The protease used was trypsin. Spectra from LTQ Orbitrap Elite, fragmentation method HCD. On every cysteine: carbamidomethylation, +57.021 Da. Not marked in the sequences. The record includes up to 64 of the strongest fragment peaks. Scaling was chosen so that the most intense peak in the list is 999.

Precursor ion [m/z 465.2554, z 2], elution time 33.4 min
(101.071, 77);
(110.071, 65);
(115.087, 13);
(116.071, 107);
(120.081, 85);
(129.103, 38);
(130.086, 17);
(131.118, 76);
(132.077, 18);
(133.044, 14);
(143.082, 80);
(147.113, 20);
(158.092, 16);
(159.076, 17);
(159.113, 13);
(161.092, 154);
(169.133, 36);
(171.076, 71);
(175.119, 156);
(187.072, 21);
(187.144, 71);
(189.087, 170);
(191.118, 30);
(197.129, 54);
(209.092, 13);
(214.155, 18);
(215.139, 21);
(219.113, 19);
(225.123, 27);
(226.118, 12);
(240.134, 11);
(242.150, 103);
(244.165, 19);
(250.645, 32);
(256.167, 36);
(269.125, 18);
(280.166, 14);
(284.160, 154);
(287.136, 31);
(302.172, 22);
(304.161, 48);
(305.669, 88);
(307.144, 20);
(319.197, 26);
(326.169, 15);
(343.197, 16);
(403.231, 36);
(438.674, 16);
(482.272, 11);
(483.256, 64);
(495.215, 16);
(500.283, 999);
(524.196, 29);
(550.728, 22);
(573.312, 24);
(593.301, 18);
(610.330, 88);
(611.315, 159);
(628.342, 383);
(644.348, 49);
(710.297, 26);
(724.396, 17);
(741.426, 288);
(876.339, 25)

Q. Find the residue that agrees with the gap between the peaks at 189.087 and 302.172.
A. With a residue mass of 113.084, leucine or isoleucine (L/I) matches the gap of 113.085.

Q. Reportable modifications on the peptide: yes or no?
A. Modifications to report: none.

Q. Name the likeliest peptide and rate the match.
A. STIQPVER [very strong, 99%]

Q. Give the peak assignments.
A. 101.071 is imm Q | 158.092 is y1-NH3 | 161.092 is a2 | 169.133 is int(PV-CO) | 171.076 is b2-H2O | 175.119 is y1 | 187.144 is int(TI-CO) | 189.087 is b2 | 197.129 is int(PV) | 214.155 is int(IQ-CO) | 215.139 is int(TI) | 226.118 is int(QP) | 242.150 is int(IQ) | 250.645 is y4(2+) | 284.160 is b3-H2O | 287.136 is y2-NH3 | 302.172 is b3 | 304.161 is y2 | 305.669 is y5-H2O(2+) | 326.169 is int(PVE) | 343.197 is int(TIQ) | 403.231 is y3 | 482.272 is y4-H2O | 483.256 is y4-NH3 | 500.283 is y4 | 610.330 is y5-H2O | 611.315 is y5-NH3 | 628.342 is y5 | 724.396 is y6-NH3 | 741.426 is y6

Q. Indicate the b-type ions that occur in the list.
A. b2 and b3.